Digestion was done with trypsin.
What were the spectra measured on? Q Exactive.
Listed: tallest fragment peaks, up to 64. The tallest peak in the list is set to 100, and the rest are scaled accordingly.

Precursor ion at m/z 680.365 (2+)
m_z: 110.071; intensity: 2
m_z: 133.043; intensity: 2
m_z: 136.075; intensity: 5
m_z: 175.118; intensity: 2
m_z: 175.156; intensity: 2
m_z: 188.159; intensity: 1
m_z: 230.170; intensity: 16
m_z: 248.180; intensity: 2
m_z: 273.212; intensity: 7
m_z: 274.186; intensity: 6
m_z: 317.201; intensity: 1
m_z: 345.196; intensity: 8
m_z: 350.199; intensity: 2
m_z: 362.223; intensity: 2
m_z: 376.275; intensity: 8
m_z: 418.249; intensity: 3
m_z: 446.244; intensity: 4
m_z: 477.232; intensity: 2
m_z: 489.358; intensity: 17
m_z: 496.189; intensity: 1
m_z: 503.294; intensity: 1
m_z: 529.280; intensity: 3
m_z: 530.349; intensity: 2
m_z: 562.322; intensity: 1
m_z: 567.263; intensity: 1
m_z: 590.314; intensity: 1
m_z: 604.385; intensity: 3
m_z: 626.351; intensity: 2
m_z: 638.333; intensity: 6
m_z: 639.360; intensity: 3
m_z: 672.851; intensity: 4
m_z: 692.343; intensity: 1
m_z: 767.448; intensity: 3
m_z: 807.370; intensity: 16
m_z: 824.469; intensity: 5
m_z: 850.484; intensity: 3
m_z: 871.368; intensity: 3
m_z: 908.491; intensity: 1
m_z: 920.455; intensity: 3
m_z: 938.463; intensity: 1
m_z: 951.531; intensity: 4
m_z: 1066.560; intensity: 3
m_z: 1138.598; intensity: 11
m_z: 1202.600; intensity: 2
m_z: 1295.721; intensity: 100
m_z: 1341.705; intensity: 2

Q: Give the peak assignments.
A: y1 at 376.275, y2 at 489.358, y3 at 604.385, y4 at 767.448, b1 at 345.196, b2 at 446.244, b5 at 871.368, y5-CH4SO at 850.484, y6-CH4SO at 951.531, b3-CH4SO at 529.280, b4-CH4SO at 692.343, b5-CH4SO at 807.370, b6-CH4SO at 920.455, a1 at 317.201, a2 at 418.249, imm. Y at 136.075, intact tag at 230.170

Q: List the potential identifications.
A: (tmt)-DTM(ox)YDIK(tmt) - firm, 99%

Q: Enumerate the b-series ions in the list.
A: b1, b2 and b5.